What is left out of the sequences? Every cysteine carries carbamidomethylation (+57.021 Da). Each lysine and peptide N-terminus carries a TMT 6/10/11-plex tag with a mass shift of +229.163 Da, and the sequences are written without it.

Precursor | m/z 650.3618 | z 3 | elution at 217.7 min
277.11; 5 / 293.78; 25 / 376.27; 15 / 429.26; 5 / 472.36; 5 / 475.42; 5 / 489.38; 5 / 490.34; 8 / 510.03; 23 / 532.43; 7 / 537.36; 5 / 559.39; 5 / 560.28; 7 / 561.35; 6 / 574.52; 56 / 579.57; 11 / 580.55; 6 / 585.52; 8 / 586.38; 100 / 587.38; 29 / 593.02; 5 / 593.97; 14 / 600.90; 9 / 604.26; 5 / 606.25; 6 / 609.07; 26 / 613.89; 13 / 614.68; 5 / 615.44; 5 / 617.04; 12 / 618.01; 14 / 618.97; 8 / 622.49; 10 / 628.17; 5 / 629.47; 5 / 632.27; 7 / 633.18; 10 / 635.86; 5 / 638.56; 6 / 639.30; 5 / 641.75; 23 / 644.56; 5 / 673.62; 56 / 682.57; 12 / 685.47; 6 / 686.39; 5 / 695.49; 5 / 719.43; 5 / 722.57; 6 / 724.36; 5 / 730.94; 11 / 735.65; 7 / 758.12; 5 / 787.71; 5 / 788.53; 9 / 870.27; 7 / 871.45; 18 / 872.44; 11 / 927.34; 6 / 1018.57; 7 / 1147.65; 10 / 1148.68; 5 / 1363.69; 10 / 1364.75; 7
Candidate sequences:
  VLDQWFESEPLK	99%
Precursor mass error: -3.9 ppm
Share of listed intensity explained: 61%
Cleavages seen: 8 of 11
Protein: Pyridine nucleotide-disulfide oxidoreductase domain-containing protein 2 (Pyroxd2, Q68FT3)
Measured neutral mass: 1948.064 Da
Residues whose order the peaks leave open: V1-Q4
Assignments:
277.11; 5 "unknown" / 293.78; 25 "y3^2" / 376.27; 15 "y1" / 429.26; 5 "unknown" / 472.36; 5 "y2-17" / 475.42; 5 "unknown" / 489.38; 5 "y2" / 490.34; 8 "unknown" / 510.03; 23 "b6^2" / 532.43; 7 "unknown" / 537.36; 5 "unknown" / 559.39; 5 "unknown" / 560.28; 7 "unknown" / 561.35; 6 "unknown" / 574.52; 56 "b7^2" / 579.57; 11 "unknown" / 580.55; 6 "unknown" / 585.52; 8 "unknown" / 586.38; 100 "y3" / 587.38; 29 "y3+i" / 593.02; 5 "unknown" / 593.97; 14 "unknown" / 600.90; 9 "unknown" / 604.26; 5 "unknown" / 606.25; 6 "unknown" / 609.07; 26 "b8-18^2" / 613.89; 13 "unknown" / 614.68; 5 "unknown" / 615.44; 5 "unknown" / 617.04; 12 "unknown" / 618.01; 14 "b8^2" / 618.97; 8 "unknown" / 622.49; 10 "unknown" / 628.17; 5 "unknown" / 629.47; 5 "unknown" / 632.27; 7 "unknown" / 633.18; 10 "y8^2" / 635.86; 5 "unknown" / 638.56; 6 "unknown" / 639.30; 5 "unknown" / 641.75; 23 "unknown" / 644.56; 5 "unknown" / 673.62; 56 "b9-18^2" / 682.57; 12 "b9^2" / 685.47; 6 "b4" / 686.39; 5 "unknown" / 695.49; 5 "unknown" / 719.43; 5 "unknown" / 722.57; 6 "unknown" / 724.36; 5 "unknown" / 730.94; 11 "b10^2" / 735.65; 7 "unknown" / 758.12; 5 "unknown" / 787.71; 5 "unknown" / 788.53; 9 "unknown" / 870.27; 7 "unknown" / 871.45; 18 "b5" / 872.44; 11 "b5+i" / 927.34; 6 "unknown" / 1018.57; 7 "b6" / 1147.65; 10 "b7" / 1148.68; 5 "b7+i" / 1363.69; 10 "b9" / 1364.75; 7 "b9+i"

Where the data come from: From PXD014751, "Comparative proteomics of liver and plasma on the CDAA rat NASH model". Taxon: Rattus norvegicus. Experimental condition: strain: Han Wistar (RjHan:WI); time: 12 weeks on diet; diet: CDAA and CSAA animals mixed in one TMT plex. The sample was digested using trypsin. The measurements used Orbitrap Fusion Lumos as the mass spectrometer and CID for fragmentation. Fragment m/z values are accurate only to about 0.5.